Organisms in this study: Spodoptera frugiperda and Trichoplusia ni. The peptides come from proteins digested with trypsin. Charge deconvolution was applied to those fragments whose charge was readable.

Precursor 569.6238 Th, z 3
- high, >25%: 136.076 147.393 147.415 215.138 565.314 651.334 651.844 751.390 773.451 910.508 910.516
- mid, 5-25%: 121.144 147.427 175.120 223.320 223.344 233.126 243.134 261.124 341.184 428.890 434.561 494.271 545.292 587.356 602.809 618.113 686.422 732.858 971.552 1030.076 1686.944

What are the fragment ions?
175.120 = y_1 +R, 587.356 = y_5, 686.422 = y_6 +V, 773.451 = y_7 +S, 910.508 = y_8 +H, 602.809 = y_10^2 +YM, 651.334 = y_11^2 +P, 434.561 = y_11^3, 732.858 = y_12^2 +Y, 243.134 = b_2 +EL, 215.138 = a_2, 233.126 = int. YP-28, 261.124 = int. YP, 136.076 = Imm-Y

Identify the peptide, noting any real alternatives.
#1 ELYPYMHSVEALVR	99%